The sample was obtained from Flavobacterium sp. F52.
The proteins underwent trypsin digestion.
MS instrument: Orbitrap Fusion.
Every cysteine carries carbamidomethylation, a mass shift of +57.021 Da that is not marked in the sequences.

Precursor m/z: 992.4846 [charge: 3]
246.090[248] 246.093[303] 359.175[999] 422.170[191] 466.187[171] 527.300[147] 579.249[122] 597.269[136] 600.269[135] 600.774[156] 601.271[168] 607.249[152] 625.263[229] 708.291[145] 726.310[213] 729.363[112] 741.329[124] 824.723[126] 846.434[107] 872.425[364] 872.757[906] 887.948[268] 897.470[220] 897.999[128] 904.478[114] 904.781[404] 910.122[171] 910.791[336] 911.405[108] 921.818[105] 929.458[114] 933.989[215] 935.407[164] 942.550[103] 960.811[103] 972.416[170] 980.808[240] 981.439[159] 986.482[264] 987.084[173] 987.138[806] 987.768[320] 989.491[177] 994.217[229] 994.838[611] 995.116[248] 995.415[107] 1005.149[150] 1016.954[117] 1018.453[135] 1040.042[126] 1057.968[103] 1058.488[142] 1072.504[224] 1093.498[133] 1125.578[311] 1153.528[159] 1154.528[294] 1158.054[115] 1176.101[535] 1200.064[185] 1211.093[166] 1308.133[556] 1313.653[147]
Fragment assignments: 897.470 -> y14++; 1125.578 -> y19++; 1176.101 -> y20++ +T; 625.263 -> b5+; 726.310 -> b6+ +T; 607.249 -> b5-H2O+; 597.269 -> a5+; 986.482 -> precursor-H2O+++
Top hit: YTSSWTGDNVATWEHLWIANIQVQR - toss-up, 60%